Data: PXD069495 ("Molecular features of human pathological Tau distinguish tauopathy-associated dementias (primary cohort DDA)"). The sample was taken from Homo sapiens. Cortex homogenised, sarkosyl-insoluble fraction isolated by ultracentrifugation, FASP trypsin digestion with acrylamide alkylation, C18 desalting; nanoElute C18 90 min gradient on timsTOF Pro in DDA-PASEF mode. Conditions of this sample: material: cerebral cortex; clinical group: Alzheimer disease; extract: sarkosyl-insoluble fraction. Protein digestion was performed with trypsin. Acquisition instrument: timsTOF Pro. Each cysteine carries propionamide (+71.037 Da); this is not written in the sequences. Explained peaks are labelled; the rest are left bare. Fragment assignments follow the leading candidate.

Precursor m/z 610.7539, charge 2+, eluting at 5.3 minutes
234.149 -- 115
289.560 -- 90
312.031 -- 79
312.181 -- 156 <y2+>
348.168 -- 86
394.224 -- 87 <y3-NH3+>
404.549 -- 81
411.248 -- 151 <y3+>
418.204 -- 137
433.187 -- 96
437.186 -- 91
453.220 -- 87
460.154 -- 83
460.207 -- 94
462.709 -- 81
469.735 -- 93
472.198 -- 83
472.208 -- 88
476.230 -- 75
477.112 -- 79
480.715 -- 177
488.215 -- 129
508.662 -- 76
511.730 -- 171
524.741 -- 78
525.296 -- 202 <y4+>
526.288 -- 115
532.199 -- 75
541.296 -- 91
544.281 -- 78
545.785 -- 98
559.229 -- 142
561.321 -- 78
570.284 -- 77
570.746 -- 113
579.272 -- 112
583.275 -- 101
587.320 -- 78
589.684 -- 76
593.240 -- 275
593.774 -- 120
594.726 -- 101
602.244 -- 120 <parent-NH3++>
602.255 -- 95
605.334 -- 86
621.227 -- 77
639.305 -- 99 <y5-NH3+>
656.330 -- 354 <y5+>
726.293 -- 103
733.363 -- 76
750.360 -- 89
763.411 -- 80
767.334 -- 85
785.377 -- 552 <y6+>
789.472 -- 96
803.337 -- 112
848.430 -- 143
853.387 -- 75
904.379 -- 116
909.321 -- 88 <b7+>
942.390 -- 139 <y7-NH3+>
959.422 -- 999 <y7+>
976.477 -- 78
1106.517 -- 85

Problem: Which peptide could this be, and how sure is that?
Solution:
1. SCCEMNVHR: 0.99

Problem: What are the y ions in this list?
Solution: y2, y3, y4, y5, y6 and y7.